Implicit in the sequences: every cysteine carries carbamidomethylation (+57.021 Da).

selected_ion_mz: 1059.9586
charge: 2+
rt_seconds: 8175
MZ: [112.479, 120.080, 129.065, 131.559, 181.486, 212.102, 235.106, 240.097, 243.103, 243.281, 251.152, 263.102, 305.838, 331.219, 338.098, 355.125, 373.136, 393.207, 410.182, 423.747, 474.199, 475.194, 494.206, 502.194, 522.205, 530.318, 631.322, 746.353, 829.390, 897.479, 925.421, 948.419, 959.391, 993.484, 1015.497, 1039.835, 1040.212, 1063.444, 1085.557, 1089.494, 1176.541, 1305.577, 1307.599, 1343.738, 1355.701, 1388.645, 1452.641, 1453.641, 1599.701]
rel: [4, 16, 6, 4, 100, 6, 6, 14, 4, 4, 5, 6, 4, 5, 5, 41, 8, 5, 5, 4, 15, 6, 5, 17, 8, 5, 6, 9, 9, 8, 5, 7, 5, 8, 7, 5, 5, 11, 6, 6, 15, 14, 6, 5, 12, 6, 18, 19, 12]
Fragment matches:
631.322	y5
746.353	y6
948.419	y8
1063.444	y9
1176.541	y10
1305.577	y11
1452.641	y12
1599.701	y13
373.136	b3
235.106	y2-H2O
240.097	b2-H2O
355.125	b3-H2O
502.194	b4-H2O
120.080	imm F
1453.641	y12 13C
Likeliest peptide: EQDFFFELDAMDHLQSF (confidence 99%)
Modified residues: none; Chemical formula: C97H131N21O31S; Monoisotopic mass: 2117.9041 Da; Intensity explained: 41%; Bonds covered: 9 of 16; Source protein: Putative RNA-binding protein Luc7-like 2 (LUC7L2, Q9Y383); Taxon: Homo sapiens; Cleavage: one end was not made by the enzyme; Stretches of unproven order: E1-D3, A10-M11, H13-F17

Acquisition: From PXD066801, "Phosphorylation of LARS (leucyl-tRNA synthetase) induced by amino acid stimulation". Species sampled: Homo sapiens. Recorded for this sample: strain: HEK293T; material: cells; genotype: overexpression of FLAG-tagged LARS; extract: anti-FLAG affinity purification, in-gel digest of LARS band. Proteins were subjected to digestion with trypsin. The experiment used Orbitrap Eclipse as its mass spectrometer.